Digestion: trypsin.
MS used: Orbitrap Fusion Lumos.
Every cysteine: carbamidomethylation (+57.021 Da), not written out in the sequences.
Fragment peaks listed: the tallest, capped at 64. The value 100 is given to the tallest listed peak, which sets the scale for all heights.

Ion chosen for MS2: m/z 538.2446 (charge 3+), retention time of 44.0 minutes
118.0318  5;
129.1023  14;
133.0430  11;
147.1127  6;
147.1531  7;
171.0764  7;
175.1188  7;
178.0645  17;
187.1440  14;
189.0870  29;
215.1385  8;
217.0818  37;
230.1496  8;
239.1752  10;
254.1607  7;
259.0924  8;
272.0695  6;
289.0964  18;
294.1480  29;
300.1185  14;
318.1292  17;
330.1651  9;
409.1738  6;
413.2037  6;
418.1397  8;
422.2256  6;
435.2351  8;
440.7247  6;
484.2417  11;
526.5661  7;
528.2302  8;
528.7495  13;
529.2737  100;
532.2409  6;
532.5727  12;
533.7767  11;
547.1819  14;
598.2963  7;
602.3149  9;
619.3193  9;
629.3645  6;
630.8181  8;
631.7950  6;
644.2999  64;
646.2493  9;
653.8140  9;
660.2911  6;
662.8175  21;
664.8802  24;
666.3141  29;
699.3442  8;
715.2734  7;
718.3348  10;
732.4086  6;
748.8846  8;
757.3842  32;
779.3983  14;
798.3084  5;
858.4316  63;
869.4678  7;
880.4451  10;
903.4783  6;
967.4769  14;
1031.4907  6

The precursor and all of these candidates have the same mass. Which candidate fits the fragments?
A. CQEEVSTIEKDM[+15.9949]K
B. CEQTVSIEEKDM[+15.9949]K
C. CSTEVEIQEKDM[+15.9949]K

The answer is CQEEVSTIEKDM[+15.9949]K, option A.

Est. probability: 99%
Peak annotations:
m/z 129.1023: y1-H2O
m/z 133.0430: a1
m/z 147.1127: y1
m/z 230.1496: y2-CH4SO
m/z 272.0695: b2-NH3
m/z 289.0964: b2
m/z 294.1480: y2
m/z 409.1738: y3
m/z 418.1397: b3
m/z 440.7247: y7++
m/z 484.2417: y8++
m/z 532.2409: parent-H2O+++
m/z 532.5727: parent-NH3+++
m/z 533.7767: y9++
m/z 547.1819: b4
m/z 598.2963: y10++
m/z 602.3149: y5-CH4SO
m/z 630.8181: y11-CH4SO++
m/z 646.2493: b5
m/z 653.8140: y11-H2O++
m/z 660.2911: b11++
m/z 662.8175: y11++
m/z 666.3141: y5
m/z 715.2734: b6-H2O
m/z 718.3348: y12-NH3++
m/z 779.3983: y6
m/z 880.4451: y7
m/z 903.4783: y8-CH4SO
m/z 967.4769: y8